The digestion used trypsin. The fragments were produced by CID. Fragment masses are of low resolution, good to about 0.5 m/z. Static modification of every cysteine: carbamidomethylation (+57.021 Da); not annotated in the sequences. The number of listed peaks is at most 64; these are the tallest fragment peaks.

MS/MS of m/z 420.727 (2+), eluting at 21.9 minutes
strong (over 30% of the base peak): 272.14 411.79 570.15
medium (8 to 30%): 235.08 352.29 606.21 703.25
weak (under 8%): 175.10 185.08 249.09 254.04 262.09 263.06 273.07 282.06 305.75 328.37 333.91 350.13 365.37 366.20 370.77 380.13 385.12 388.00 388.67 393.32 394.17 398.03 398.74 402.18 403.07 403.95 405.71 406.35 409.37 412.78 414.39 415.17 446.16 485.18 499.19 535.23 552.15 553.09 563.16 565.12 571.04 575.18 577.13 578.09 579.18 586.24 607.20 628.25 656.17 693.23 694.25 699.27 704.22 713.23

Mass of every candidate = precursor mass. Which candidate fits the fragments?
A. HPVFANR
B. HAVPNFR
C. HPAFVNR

(C)

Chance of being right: 95%
Ion assignments:
ion	m/z
y1	175.10
y3	388.00
y4	535.23
y5	606.21
y6	703.25
y6++	352.29
b2	235.08
y2-NH3	272.14
parent-H2O++	411.79
y5 isotope	607.20
y6 isotope	704.22